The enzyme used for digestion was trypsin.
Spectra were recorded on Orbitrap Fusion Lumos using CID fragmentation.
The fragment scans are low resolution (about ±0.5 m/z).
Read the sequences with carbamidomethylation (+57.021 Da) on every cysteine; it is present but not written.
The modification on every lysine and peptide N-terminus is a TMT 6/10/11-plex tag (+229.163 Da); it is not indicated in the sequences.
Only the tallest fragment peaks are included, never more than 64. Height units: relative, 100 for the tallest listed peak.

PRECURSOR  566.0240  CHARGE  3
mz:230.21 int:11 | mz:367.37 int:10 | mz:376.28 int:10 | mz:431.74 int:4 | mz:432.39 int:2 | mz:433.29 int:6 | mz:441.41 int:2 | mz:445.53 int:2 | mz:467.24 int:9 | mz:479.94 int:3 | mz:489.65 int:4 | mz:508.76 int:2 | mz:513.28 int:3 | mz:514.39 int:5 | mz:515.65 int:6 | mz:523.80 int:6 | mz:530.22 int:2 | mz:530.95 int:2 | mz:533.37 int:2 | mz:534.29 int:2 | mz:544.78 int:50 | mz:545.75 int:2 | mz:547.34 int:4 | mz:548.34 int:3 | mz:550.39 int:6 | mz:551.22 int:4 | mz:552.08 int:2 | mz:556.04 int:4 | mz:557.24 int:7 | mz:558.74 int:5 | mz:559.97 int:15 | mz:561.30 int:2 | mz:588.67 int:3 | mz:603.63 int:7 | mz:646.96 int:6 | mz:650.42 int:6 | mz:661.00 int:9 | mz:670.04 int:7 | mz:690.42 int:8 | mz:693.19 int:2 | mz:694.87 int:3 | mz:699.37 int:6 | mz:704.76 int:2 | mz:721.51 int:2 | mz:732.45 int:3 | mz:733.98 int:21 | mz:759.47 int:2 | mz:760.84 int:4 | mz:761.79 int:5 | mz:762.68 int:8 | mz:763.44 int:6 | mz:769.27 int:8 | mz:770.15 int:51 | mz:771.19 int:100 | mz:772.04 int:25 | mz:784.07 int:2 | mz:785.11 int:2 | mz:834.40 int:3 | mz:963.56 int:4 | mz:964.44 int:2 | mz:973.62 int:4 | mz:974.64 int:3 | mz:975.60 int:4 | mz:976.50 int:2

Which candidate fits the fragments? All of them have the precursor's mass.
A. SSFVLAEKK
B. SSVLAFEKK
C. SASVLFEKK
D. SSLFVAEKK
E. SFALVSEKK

SSFVLAEKK, choice A.

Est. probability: 99%
Marked peaks: y1 376.28, y2(2+) 367.37, y4(2+) 467.24, y7(2+) 646.96, y8(2+) 690.42, b4 650.42, b6 834.40, b7 963.56, b8(2+) 661.00, precursor-H2O(3+) 559.97, b7 M+1 964.44